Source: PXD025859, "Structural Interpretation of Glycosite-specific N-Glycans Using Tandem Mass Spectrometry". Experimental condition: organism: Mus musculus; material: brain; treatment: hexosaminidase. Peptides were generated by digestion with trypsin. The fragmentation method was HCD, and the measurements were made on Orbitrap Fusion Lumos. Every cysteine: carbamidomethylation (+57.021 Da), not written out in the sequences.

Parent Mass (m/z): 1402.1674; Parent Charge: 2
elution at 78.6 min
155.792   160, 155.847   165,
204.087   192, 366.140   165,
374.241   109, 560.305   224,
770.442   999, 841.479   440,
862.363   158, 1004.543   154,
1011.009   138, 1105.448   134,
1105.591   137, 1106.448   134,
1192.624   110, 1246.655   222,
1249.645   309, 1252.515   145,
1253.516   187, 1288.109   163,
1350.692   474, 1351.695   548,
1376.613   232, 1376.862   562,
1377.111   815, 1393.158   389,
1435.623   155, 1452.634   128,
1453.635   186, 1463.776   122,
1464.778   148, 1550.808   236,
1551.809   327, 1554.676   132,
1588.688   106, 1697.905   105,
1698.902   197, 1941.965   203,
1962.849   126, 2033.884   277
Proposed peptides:
* VEGDTCSLNEFSITGSTYAPIGEVQK with an M+1 precursor (probable, 85%)
Modified residues: only the fixed ones | Share of listed intensity explained: 58% | Backbone bonds with an ion: 13 of 25 | Protein: Sarcoplasmic/endoplasmic reticulum calcium ATPase 2 (Atp2a2, O55143) | Organism: Mus musculus | Observed mass: 2802.320 Da (M+1 peak) | Order not fixed by the main ion series: V1-L8, N9-E10, P20-I21, G22-E23, V24-K26
Explained peaks:
155.792   160 [unknown], 155.847   165 [unknown],
204.087   192 [unknown], 366.140   165 [unknown],
374.241   109 [y3], 560.305   224 [y5],
770.442   999 [y7], 841.479   440 [y8],
862.363   158 [b8], 1004.543   154 [y9],
1011.009   138 [unknown], 1105.448   134 [b10],
1105.591   137 [y10], 1106.448   134 [b10 isotope],
1192.624   110 [y11], 1246.655   222 [unknown],
1249.645   309 [y12], 1252.515   145 [b11],
1253.516   187 [b11 isotope], 1288.109   163 [unknown],
1350.692   474 [y13], 1351.695   548 [y13 isotope],
1376.613   232 [unknown], 1376.862   562 [unknown],
1377.111   815 [unknown], 1393.158   389 [prec-17^2+],
1435.623   155 [unknown], 1452.634   128 [b13],
1453.635   186 [b13 isotope], 1463.776   122 [y14],
1464.778   148 [y14 isotope], 1550.808   236 [y15],
1551.809   327 [y15 isotope], 1554.676   132 [unknown],
1588.688   106 [unknown], 1697.905   105 [unknown],
1698.902   197 [unknown], 1941.965   203 [unknown],
1962.849   126 [unknown], 2033.884   277 [unknown]